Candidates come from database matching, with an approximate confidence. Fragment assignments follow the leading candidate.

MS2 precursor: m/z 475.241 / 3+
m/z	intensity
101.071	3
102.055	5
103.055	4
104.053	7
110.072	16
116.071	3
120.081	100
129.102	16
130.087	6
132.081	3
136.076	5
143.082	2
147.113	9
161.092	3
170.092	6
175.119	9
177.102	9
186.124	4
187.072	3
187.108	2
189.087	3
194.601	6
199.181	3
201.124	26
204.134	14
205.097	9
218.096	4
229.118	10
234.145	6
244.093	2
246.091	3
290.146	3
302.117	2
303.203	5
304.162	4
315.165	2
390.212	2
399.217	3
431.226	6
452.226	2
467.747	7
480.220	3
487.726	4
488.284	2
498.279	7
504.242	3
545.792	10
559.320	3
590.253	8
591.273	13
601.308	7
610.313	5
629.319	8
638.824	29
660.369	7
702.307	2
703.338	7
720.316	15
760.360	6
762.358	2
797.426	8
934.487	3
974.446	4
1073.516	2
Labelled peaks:
120.081,imm. F
638.824,y13^2
129.102,y1-H2O
110.072,imm. H
204.134,y2
545.792,y11^2
147.113,y1
205.097,b2
177.102,a2
797.426,y8
601.308,y12-H2O^2
467.747,y9^2
660.369,y7
130.087,y1-NH3
303.203,y3
610.313,y12^2
186.124,y2-H2O
559.320,y6
934.487,y9
101.071,imm. Q
187.072,int GQ(deam)
399.217,y8^2
244.093,int GQ(deam)G
488.284,y5
187.108,y2-NH3
390.212,y8-H2O^2
Ranking:
- FGQ(deam)GVHHTAGQVGK (99%)
Elemental formula: C62H94N20O19
Calculated mass: 1422.7004 Da
Intensity explained: 57%
Taxon: Homo sapiens
Observed mass: 1422.701 Da

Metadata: The sample derives from Homo sapiens. Sample conditions: material: saliva; clinical group: healthy; fraction: 5. The enzyme used for digestion was trypsin. The peptide ions were fragmented by HCD.